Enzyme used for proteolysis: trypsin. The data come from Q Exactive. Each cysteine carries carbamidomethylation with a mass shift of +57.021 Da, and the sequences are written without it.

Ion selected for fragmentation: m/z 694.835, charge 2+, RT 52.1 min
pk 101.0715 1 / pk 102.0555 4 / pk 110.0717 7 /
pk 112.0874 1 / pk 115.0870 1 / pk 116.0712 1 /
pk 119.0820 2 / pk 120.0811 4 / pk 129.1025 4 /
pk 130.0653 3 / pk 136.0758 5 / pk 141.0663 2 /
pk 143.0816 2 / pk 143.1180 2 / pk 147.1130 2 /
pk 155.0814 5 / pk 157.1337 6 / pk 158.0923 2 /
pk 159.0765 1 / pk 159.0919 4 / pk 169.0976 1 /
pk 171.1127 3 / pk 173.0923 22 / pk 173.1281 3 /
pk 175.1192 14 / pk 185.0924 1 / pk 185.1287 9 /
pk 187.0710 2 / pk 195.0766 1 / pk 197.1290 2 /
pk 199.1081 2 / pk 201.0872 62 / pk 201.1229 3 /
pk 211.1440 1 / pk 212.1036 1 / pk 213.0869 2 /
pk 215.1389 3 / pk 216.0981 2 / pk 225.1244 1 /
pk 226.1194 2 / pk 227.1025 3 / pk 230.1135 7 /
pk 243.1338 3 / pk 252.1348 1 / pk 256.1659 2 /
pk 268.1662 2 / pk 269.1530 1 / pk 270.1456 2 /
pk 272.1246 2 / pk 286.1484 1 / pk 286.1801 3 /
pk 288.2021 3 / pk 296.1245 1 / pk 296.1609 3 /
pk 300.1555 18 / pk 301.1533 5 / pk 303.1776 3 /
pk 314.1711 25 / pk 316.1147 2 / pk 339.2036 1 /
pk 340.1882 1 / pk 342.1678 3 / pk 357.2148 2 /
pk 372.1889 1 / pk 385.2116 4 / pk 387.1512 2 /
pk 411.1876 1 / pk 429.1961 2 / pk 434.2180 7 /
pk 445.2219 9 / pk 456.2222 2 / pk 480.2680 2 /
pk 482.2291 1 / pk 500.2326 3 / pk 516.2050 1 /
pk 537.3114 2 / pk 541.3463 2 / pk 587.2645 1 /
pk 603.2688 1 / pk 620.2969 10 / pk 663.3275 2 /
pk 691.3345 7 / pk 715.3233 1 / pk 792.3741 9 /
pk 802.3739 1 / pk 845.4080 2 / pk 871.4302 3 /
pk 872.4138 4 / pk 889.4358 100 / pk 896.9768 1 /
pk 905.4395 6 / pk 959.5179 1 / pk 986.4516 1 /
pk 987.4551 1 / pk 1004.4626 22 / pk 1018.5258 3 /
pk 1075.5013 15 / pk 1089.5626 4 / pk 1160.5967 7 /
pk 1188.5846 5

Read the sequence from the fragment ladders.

The precursor at m/z 694.835, charge 2+, has a neutral mass of 1387.655 Da.

Starting from water plus a proton (19.018), the y series reads from the C-terminus:
y1 175.1192: +156.1014 = R
y2 303.1776: +128.0584 = Q
y3 434.2180: +131.0404 = M
y4 620.2969: +186.0789 = W
y5 691.3345: +71.0376 = A
y7 889.4358: +198.1013 = a gap that could be P + T
y8 1004.4626: +115.0268 = D
y9 1075.5013: +71.0387 = A
y10 1188.5846: +113.0833 = L/I
Last y ion to MH+: 200.08 = a gap that could be A + E

The b ladder begins at 1.007 (a proton) and is read from the N-terminus:
b2 201.0872: +200.0799 = a gap that could be A + E
b3 314.1711: +113.0839 = L/I
b4 385.2116: +71.0405 = A
b5 500.2326: +115.0210 = D

So far the sequence reads <gap 200.0799>LAD<gap 198.1013>AWMQR, with masses in place of the unread parts. Read L as L or I.

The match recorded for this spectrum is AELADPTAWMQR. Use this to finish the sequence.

AE accounts for the 200.0799 gap (calc. 200.080).
PT accounts for the 198.1013 gap (calc. 198.100).
Total: 1387.655 Da calculated, 1387.655 Da from the precursor.

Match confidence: near certain
Peak labels: [(101.07, "Imm-Q"), (102.06, "Imm-E"), (112.09, "Imm-R-NH3"), (157.13, "internal-LA-CO"), (158.09, "y1-NH3"), (159.08, "internal-AD-CO"), (159.09, "Imm-W"), (171.11, "internal-PT-CO"), (173.09, "a2"), (175.12, "y1"), (185.09, "internal-DP-CO"), (185.13, "internal-LA"), (187.07, "internal-AD"), (199.11, "internal-PT"), (201.09, "b2"), (213.09, "internal-DP"), (215.14, "internal-EL-CO"), (225.12, "internal-EL-H2O"), (243.13, "internal-EL"), (252.13, "internal-PTA-H2O"), (270.15, "internal-PTA"), (286.15, "y2-NH3"), (286.18, "a3"), (296.16, "b3-H2O"), (300.16, "internal-LAD"), (303.18, "y2"), (314.17, "b3"), (357.21, "a4"), (385.21, "b4"), (429.20, "internal-ELAD"), (434.22, "y3"), (445.22, "y7(2+)"), (456.22, "internal-PTAW"), (482.23, "b5-H2O"), (500.23, "b5"), (587.26, "internal-PTAWM"), (603.27, "y4-NH3"), (620.30, "y4"), (691.33, "y5"), (715.32, "internal-PTAWMQ"), (871.43, "y7-H2O"), (872.41, "y7-NH3"), (889.44, "y7"), (986.45, "y8-H2O"), (1004.46, "y8"), (1075.50, "y9"), (1188.58, "y10")]
Further peaks fit a co-eluting peptide: TQAALLEVMEER (2+, m/z 695.36): b2 230.11, b3 301.15, b4 372.19, y7 905.44, y8 1018.53, y9 1089.56, y10 1160.60